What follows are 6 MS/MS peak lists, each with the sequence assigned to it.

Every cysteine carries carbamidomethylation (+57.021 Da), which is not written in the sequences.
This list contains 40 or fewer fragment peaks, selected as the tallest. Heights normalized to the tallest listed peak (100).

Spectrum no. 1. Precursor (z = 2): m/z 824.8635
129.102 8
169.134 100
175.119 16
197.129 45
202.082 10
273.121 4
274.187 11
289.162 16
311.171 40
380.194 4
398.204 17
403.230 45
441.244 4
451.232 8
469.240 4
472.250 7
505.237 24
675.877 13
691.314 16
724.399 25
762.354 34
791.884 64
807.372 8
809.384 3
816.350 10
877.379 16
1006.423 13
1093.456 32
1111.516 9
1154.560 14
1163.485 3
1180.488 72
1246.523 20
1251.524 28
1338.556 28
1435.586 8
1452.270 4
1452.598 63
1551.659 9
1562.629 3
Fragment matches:
  175.119 y1+ +R
  289.162 y2+ +N
  505.237 y4+ +SE
  691.314 y5+ +W
  762.354 y6+ +A
  877.379 y7+ +D
  1006.423 y8+ +E
  1093.456 y9+ +S
  1180.488 y10+ +S
  1251.524 y11+ +A
  1338.556 y12+ +S
  1452.598 y13+ +N
  1551.659 y14+ +V
  197.129 b2+ +PV
  311.171 b3+ +N
  398.204 b4+ +S
  469.240 b5+ +A
  380.194 b4-H2O+
  451.232 b5-H2O+
  169.134 a2+
  441.244 a5+
  816.350 precursor-NH3++
  202.082 internal NS
  273.121 internal NSA
Ranking:
  PVNSASSEDAWSENR, probability 99%
Chemical formula: C67H101N21O28; Share of listed intensity explained: 72%; Bond coverage: 13 of 14; Observed mass: 1647.712 Da

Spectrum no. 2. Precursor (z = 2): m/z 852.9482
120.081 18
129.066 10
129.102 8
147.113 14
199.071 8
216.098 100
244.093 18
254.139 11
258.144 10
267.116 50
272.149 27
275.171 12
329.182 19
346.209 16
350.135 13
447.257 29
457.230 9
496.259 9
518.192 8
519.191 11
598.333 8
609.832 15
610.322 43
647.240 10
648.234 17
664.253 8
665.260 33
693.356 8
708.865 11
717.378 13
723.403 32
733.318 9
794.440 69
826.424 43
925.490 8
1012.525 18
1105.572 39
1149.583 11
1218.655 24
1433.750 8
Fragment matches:
  598.333 y6+
  826.424 y8+ +PM
  925.490 y9+ +V
  1012.525 y10+ +S
  1149.583 y11+ +H
  457.230 b4+
  693.356 b6+ +VH
Ranking:
  VIEDVHSVPMPGTPAR, probability 85%
  other, probability 15%
Chemical formula: C74H121N21O23S; Share of listed intensity explained: 13%; Bond coverage: 6 of 15; Observed mass: 1703.882 Da

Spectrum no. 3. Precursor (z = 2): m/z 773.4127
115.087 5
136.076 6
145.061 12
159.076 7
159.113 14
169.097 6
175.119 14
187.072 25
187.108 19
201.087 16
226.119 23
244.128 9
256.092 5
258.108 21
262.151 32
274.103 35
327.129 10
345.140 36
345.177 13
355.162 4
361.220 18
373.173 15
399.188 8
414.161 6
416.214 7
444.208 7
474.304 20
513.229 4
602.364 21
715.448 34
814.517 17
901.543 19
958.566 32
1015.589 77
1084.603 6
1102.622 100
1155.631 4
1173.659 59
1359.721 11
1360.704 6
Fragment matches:
  175.119 y1+ +R
  262.151 y2+ +S
  361.220 y3+ +V
  474.304 y4+ +L
  602.364 y5+ +Q
  715.448 y6+ +L
  814.517 y7+ +V
  901.543 y8+ +S
  958.566 y9+ +G
  1015.589 y10+ +G
  1102.622 y11+ +S
  1173.659 y12+ +A
  1359.721 y14+ +GE
  187.108 b2+ +VS
  244.128 b3+ +G
  373.173 b4+ +E
  444.208 b5+ +A
  1084.603 y11-H2O+
  169.097 b2-H2O+
  226.119 b3-H2O+
  355.162 b4-H2O+
  513.229 b6-H2O+
  159.113 a2+
  345.177 a4+
  416.214 a5+
  145.061 internal SG
  159.076 internal AS
  187.072 internal GE
  201.087 internal EA
  256.092 internal SGE-H2O
  258.108 internal GEA
  274.103 internal SGE
  345.140 internal SGEA
Ranking:
  VSGEASGGSVLQLVSR, probability 99%
Chemical formula: C64H112N20O24; Share of listed intensity explained: 94%; Bond coverage: 14 of 15; Observed mass: 1544.811 Da

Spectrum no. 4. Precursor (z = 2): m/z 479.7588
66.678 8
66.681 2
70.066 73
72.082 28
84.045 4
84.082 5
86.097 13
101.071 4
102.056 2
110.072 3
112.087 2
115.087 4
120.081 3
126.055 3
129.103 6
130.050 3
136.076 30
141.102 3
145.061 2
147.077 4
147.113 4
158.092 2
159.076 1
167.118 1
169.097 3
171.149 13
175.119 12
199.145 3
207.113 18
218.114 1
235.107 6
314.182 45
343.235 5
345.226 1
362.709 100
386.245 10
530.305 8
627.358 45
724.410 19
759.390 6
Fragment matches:
  175.119 y1+ +R
  345.226 y3+ +AV
  530.305 y5+ +GQ
  627.358 y6+ +P
  314.182 y6++
  724.410 y7+ +P
  362.709 y7++
  235.107 b2+ +YA
  158.092 y1-NH3+
  207.113 a2+
  141.102 internal AP-CO
  169.097 internal AP
  70.066 immonium P
  72.082 immonium V
  84.045 immonium Q-NH3
  101.071 immonium Q
  112.087 immonium R-NH3
  136.076 immonium Y
Ranking:
  YAPPGQAVR, probability 99%
Chemical formula: C43H67N13O12; Share of listed intensity explained: 80%; Bond coverage: 5 of 8; Observed mass: 957.503 Da

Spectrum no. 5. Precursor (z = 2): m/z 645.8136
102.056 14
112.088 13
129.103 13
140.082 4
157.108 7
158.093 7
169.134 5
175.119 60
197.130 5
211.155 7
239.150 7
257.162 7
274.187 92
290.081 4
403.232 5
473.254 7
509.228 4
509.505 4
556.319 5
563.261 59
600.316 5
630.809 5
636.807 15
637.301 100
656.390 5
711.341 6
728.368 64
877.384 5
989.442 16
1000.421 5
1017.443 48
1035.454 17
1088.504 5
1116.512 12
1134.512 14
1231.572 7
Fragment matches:
  175.119 y1+ +R
  274.187 y2+ +V
  403.232 y3+ +E
  563.261 y4+ +C
  877.384 y8+
  1035.454 y10+ +SA
  1134.512 y11+ +V
  556.319 b6+
  728.368 b8+ +GD
  1017.443 b10+ +CE
  509.228 b10++
  1116.512 b11+ +V
  157.108 y1-H2O+
  158.093 y1-NH3+
  257.162 y2-NH3+
  239.150 b2-NH3+
  711.341 b8-NH3+
  1000.421 b10-NH3+
  989.442 a10+
  636.807 precursor-H2O++
  637.301 precursor-NH3++
  290.081 internal CE
  102.056 immonium E
  112.088 immonium R-NH3
Ranking:
  RVSAAAGDCEVR, probability 99%
Chemical formula: C50H87N19O19S; Share of listed intensity explained: 89%; Bond coverage: 8 of 11; Observed mass: 1289.613 Da

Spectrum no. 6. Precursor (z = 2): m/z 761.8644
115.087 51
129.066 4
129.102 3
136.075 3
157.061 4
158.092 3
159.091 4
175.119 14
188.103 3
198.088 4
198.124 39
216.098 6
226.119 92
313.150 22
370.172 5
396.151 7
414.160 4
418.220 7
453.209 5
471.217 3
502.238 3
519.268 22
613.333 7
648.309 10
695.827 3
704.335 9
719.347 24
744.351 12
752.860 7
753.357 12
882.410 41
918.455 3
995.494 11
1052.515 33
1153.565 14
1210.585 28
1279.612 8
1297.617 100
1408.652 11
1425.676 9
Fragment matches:
  175.119 y1+ +R
  418.220 y3+ +GW
  519.268 y4+ +T
  648.309 y5+ +E
  719.347 y6+ +A
  882.410 y7+ +Y
  995.494 y8+ +L
  1052.515 y9+ +G
  1153.565 y10+ +T
  1210.585 y11+ +G
  1297.617 y12+ +S
  1425.676 y13+ +Q
  226.119 b2+ +PQ
  313.150 b3+ +S
  370.172 b4+ +G
  471.217 b5+ +T
  158.092 y1-NH3+
  502.238 y4-NH3+
  1279.612 y12-H2O+
  1408.652 y13-NH3+
  704.335 y13-H2O++
  453.209 b5-H2O+
  198.124 a2+
  752.860 precursor-H2O++
  753.357 precursor-NH3++
  188.103 internal QS-CO
  198.088 internal QS-H2O
  216.098 internal QS
  136.075 immonium Y
  159.091 immonium W
Ranking:
  PQSGTGLYAETGWR, probability 99%
Chemical formula: C67H99N19O22; Share of listed intensity explained: 85%; Bond coverage: 12 of 13; Observed mass: 1521.714 Da

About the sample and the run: The biological source of the sample is Myxococcus xanthus DK 1622. The proteins had been digested by trypsin. Mass spectrometer: Q Exactive.